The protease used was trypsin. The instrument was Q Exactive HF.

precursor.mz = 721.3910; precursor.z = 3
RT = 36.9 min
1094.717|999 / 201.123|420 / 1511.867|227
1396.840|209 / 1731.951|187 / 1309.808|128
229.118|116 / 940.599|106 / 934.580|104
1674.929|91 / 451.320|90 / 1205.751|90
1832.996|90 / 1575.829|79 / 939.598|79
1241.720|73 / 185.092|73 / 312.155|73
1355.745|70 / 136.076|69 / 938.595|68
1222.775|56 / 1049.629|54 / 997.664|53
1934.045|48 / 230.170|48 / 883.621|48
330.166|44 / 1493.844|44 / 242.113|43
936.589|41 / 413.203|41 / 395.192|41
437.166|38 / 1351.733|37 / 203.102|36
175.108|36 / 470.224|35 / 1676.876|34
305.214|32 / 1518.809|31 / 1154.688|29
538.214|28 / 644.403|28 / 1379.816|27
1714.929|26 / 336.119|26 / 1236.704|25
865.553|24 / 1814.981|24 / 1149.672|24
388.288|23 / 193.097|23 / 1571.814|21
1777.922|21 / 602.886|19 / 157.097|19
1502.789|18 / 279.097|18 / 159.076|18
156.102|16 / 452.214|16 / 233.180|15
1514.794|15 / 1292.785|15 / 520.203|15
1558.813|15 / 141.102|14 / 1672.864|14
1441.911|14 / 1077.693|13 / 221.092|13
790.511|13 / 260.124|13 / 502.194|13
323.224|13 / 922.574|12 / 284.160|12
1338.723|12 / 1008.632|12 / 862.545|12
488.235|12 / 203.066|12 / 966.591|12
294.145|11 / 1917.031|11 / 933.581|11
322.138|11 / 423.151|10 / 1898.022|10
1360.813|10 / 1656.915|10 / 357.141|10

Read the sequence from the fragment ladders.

From precursor m/z 721.3910 and charge 3+, the neutral mass comes to 2161.151 Da.

Beginning at water plus a proton (19.018), read the y ions from the C-terminus:
y1 451.320: +432.302 = K(+304.21)
y2 883.621: +432.301 = K(+304.21)
y3 997.664: +114.043 = N
y4 1094.717: +97.053 = P
y5 1222.775: +128.058 = Q
y6 1309.808: +87.033 = S
y7 1396.840: +87.032 = S
y8 1511.867: +115.027 = D
y9 1674.929: +163.062 = Y
y10 1731.951: +57.022 = G
y11 1832.996: +101.045 = T
y12 1934.045: +101.049 = T
Delta (MH+ - last y): 228.11 = perhaps D + L/I, or E + V (order unknown)

b-ion ladder, read starting at the N-terminus, from a single proton (1.007):
b2 229.118: +228.111 = perhaps D + L/I, or E + V, or M + P (order unknown)
b3 330.166: +101.048 = T
b5 488.235: +158.069 = perhaps A + S, or G + T (order unknown)

Result: (228.111 Da)TTGYDSSQPNK(tmtpro)K(tmtpro), incomplete where a mass is shown.

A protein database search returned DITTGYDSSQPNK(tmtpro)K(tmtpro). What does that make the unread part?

228.111 = DI (calculated 228.111)
Calculated mass 2161.151 Da; observed 2161.151 Da.

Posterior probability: 99%
Identified fragments: y4 (1094.717) | a2 (201.123) | y8 (1511.867) | y7 (1396.840) | y10 (1731.951) | y6 (1309.808) | b2 (229.118) | y9 (1674.929) | y1 (451.320) | y5-NH3 (1205.751) | y11 (1832.996) | TT-H2O internal (185.092) | b3-H2O (312.155) | imm Y (136.076) | y5 (1222.775) | y3 (997.664) | y12 (1934.045) | y2 (883.621) | b3 (330.166) | y8-H2O (1493.844) | TTG-H2O internal (242.113) | b4-H2O (413.203) | TGYD internal (437.166) | TT internal (203.102) | TT-CO internal (175.108) | b5-H2O (470.224) | tag ion (305.214) | PNK(tmtpro) internal (644.403) | y7-NH3 (1379.816) | y10-NH3 (1714.929) | GYD internal (336.119) | y11-H2O (1814.981) | GY-CO internal (193.097) | YD internal (279.097) | TG internal (159.076) | y6-NH3 (1292.785) | y4-NH3 (1077.693) | GY internal (221.092) | TTG internal (260.124) | b5 (488.235) | DS internal (203.066) | y12-NH3 (1917.031) | TGY internal (322.138) | GYDS internal (423.151) | y9-H2O (1656.915)